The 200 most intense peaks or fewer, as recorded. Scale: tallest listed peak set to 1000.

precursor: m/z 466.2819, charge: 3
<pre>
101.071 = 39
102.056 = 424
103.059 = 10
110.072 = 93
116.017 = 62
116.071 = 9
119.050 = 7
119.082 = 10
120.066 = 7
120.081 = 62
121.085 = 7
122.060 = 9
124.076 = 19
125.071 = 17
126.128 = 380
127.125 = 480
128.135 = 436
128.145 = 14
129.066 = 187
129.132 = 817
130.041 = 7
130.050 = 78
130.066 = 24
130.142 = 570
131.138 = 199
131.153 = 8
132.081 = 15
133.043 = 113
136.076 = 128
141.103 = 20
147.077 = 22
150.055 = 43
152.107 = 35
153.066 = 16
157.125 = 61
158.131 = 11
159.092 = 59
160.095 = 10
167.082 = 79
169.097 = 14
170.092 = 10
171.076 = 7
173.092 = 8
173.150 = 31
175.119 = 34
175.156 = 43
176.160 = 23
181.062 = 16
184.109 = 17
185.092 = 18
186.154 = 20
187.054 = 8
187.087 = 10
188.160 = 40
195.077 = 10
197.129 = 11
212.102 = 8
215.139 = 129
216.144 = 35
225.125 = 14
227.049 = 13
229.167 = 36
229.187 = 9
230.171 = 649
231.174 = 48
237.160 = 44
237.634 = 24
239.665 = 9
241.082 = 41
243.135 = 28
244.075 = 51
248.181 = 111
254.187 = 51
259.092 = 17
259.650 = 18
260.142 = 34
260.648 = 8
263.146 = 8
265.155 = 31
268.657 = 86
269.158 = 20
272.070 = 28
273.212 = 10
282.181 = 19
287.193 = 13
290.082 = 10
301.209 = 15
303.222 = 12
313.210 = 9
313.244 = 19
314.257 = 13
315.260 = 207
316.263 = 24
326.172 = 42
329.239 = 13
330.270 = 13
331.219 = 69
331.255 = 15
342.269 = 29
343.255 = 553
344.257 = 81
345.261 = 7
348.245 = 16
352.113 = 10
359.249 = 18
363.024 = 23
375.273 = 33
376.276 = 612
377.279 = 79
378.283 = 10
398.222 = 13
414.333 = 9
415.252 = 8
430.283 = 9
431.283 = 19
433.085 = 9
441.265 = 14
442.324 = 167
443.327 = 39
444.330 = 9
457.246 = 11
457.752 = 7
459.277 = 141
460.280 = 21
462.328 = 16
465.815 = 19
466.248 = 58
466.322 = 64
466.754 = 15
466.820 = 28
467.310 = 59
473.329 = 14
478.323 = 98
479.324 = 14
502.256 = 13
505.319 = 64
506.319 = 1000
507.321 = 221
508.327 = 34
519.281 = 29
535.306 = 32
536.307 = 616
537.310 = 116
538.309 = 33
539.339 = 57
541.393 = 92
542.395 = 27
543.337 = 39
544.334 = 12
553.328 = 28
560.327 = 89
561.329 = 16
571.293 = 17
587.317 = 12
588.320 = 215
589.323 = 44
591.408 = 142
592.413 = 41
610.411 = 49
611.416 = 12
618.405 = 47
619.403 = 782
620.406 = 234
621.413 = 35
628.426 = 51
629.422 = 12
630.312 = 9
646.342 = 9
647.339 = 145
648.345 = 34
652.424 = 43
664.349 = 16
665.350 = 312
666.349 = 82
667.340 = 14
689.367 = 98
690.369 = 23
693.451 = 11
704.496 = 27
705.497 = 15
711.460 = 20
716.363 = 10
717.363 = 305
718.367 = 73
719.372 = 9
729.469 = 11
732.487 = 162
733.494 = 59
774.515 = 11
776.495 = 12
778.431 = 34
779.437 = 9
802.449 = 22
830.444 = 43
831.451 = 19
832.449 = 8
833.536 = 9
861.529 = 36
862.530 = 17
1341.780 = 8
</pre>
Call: (tmt)-IYLLEC(cam)K(tmt) [confident]
Mods: a TMT 6/10/11-plex tag on the N-terminus, carbamidomethylation on C6 and a TMT 6/10/11-plex tag on K7
Elemental formula: C59[13C]8H111N11[15N]2O16S
Matched intensity: 69%
Backbone bonds with an ion: 6 of 6
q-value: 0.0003
Protein: Plasminogen (PLG, P06868)
Protein's organism: Bos taurus
Peak annotations:
ion	m/z
imm E	102.06
imm E iso1	103.06
reporter	126.13
reporter	127.13
reporter	128.14
reporter	129.13
reporter	130.14
reporter	131.14
imm C(cam)	133.04
imm Y	136.08
internal LE-CO	215.14
internal LE-CO iso1	216.14
internal LE-H2O	225.13
cleaved tag	230.17
cleaved tag iso1	231.17
internal LE	243.14
y2-NH3++	260.14
y2++	268.66
y2++ iso1	269.16
internal EC(cam)-H2O	272.07
internal EC(cam)	290.08
a1+	315.26
a1+ iso1	316.26
b1+	343.26
b1+ iso1	344.26
b1+ iso2	345.26
y1-NH3+	359.25
y1+	376.28
y1+ iso1	377.28
y1+ iso2	378.28
a2+	478.32
a2+ iso1	479.32
b2+	506.32
b2+ iso1	507.32
b2+ iso2	508.33
y2-NH3+	519.28
y2+	536.31
y2+ iso1	537.31
y2+ iso2	538.31
a3+	591.41
a3+ iso1	592.41
b3+	619.40
b3+ iso1	620.41
b3+ iso2	621.41
y3-H2O+	647.34
y3-H2O+ iso1	648.35
y3+	665.35
y3+ iso1	666.35
a4+	704.50
a4+ iso1	705.50
b4+	732.49
b4+ iso1	733.49
y4+	778.43
y4+ iso1	779.44
a5+	833.54
b5+	861.53
b5+ iso1	862.53

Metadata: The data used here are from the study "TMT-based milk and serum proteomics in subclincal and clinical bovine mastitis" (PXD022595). Origin (species): Bos taurus. Conditions of this sample: material: serum. The digest was prepared with trypsin. The instrument in this experiment was Q Exactive.